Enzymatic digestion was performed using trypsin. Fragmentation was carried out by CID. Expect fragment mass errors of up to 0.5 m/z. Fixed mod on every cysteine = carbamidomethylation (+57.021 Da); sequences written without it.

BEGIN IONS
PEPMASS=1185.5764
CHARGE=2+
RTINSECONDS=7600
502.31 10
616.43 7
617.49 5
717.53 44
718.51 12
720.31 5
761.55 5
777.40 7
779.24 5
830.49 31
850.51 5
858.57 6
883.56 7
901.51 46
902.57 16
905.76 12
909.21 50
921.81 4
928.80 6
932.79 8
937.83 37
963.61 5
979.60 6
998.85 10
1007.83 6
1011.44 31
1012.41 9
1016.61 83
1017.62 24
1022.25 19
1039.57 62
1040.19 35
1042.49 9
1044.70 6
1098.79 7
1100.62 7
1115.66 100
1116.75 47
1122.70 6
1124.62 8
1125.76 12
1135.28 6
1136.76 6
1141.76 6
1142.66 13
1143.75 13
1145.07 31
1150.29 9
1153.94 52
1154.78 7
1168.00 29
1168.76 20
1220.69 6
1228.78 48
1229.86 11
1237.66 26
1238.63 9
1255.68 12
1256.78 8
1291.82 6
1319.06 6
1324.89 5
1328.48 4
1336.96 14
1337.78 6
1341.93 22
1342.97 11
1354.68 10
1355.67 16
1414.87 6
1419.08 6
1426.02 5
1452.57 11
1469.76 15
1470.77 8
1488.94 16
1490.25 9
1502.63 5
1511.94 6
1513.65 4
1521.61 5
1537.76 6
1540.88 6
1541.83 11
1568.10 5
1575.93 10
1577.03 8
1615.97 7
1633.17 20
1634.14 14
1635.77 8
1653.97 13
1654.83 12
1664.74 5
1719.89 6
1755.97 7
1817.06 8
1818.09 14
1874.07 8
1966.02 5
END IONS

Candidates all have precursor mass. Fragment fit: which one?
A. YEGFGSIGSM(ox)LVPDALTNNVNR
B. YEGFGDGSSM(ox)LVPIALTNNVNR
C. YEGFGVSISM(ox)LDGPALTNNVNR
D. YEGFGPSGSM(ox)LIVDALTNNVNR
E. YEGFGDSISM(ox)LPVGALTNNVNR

Choice D (YEGFGPSGSM(ox)LIVDALTNNVNR). Matched b and y ions stand at 16 for A, 16 for B, 15 for C, 25 for D and 16 for E.

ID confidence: 99%
Annotated peaks:
1115.66 → y10+
1016.61 → y9+
1039.57 → y20++
909.21 → y17++
1228.78 → y11+
1116.75 → y10+ iso1
901.51 → y8+
717.53 → y6+
937.83 → y18++
1011.44 → b10-H2O+ or y19++
830.49 → y7+
1237.66 → b12-H2O+
1017.62 → y9+ iso1
1341.93 → y12+
1633.17 → y15+
902.57 → y8+ iso1
1488.94 → y13+
1469.76 → b14+
1634.14 → y15+ iso1
1653.97 → b16+
1142.66 → b11+
1255.68 → b12+
1654.83 → b16+ iso1
718.51 → y6+ iso1
1229.86 → y11+ iso1
1342.97 → y12+ iso1
502.31 → y4+
1575.93 → y14+
1354.68 → b13+
1238.63 → b12-H2O+ iso1
1817.06 → y17+
1470.77 → b14+ iso1
1124.62 → b11-H2O+
1577.03 → y14+ iso1
1256.78 → b12+ iso1
1874.07 → y18+
1635.77 → b16-H2O+
1615.97 → y15-NH3+
883.56 → y8-H2O+
777.40 → b8-H2O+
616.43 → y5+
1719.89 → y16+
1540.88 → b15+
720.31 → b7-H2O+
1966.02 → b19-NH3+
1324.89 → y12-NH3+